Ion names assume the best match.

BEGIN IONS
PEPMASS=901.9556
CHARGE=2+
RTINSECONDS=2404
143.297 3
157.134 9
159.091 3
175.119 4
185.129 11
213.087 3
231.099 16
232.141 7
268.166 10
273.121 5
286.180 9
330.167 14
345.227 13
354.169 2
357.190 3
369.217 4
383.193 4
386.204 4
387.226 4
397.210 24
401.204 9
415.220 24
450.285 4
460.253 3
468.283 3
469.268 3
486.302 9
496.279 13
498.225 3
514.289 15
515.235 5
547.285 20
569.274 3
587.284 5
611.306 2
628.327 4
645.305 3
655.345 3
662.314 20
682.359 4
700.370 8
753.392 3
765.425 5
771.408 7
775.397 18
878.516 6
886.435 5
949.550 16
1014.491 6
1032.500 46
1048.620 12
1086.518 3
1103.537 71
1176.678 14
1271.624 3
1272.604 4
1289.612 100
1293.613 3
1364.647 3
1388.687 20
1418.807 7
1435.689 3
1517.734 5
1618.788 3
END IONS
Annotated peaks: 1289.612 [y_11] | 1103.537 [y_10] | 1032.500 [y_9] | 397.210 [b_4-H2O] | 415.220 [b_4] | 662.314 [y_6] | 1388.687 [y_12] | 547.285 [y_5] | 775.397 [y_7] | 231.099 [int(TE)] | 514.289 [b_5] | 330.167 [int(TEV)] | 345.227 [y_3] | 496.279 [b_5-H2O] | 185.129 [b_2] | 268.166 [b_3-H2O] | 157.134 [a_2] | 286.180 [b_3] | 700.370 [b_6] | 771.408 [b_7] | 232.141 [y_2] | 1014.491 [y_9-H2O] | 1517.734 [y_13] | 886.435 [y_8-NH3] | 682.359 [b_6-H2O] | 387.226 [a_4] | 175.119 [y_1] | 159.091 [immonium W] | 213.087 [int(TE-H2O)] | 1618.788 [y_14] | 460.253 [y_4] | 753.392 [b_7-H2O] | 1086.518 [y_10-NH3]
Ranked matches:
- ALTEVWAEQLDSDLGR (confidence 99%)
Share of listed intensity explained: 77% | Backbone bonds with an ion: 13 of 15 | Source protein: Large ribosomal subunit protein uL3 (rpl3, Q6LX10) | Protein's organism: Methanococcus maripaludis | Observed mass: 1801.897 Da | Order taken from the database: A1-L2, E8-Q9
Probably mixed in: SANLELQVALSLDKFR (2+), giving 273.121 [b_3] | 386.204 [b_4] | 450.285 [y_3] | 765.425 [y_6] | 878.516 [y_7] | 949.550 [y_8] | 1048.620 [y_9] | 1176.678 [y_10] | 1418.807 [y_12]

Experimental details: Organisms in this study: Nitratidesulfovibrio vulgaris str. Hildenborough and Methanococcus maripaludis S2. Conditions of this sample: material: whole cells; medium: CCMA medium, anaerobic, 37 °C; time: stationary phase. Proteins were subjected to digestion with trypsin. Fragmentation was carried out by HCD, with Orbitrap Exploris 480 as the instrument.